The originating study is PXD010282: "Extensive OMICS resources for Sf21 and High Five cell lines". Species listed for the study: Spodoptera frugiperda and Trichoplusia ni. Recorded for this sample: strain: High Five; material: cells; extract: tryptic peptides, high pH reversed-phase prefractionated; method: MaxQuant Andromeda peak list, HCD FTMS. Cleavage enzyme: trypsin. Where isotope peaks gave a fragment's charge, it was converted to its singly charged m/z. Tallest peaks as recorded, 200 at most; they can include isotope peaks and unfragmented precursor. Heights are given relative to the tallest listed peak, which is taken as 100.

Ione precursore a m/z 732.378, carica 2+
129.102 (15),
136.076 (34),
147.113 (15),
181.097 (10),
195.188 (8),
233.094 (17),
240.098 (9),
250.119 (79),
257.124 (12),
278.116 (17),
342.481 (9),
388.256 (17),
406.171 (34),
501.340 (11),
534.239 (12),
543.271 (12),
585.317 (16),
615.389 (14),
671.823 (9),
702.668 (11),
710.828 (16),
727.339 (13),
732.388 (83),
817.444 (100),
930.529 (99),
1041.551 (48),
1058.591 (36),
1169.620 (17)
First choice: NYQQLSDNIQLK
How sure: 99%
Close rivals: -
Modified residues: none; Calculated monoisotopic mass: 1462.7416 Da; Share of listed intensity explained: 74%; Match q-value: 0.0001; Organism: Trichoplusia ni; Observed mass: 1462.741 Da; Residues the ladder does not order: N1-Y2, S6-D7, Q10-L11
Interpreted peaks: 147.113 y1, 388.256 y3, 501.340 y4, 615.389 y5, 817.444 y7, 930.529 y8, 1058.591 y9, 278.116 b2, 406.171 b3, 534.239 b4, 129.102 y1-H2O, 1041.551 y9-NH3, 1169.620 y10-NH3, 585.317 y10-NH3 2+, 250.119 a2, 257.124 QQ internal, 136.076 immonium Y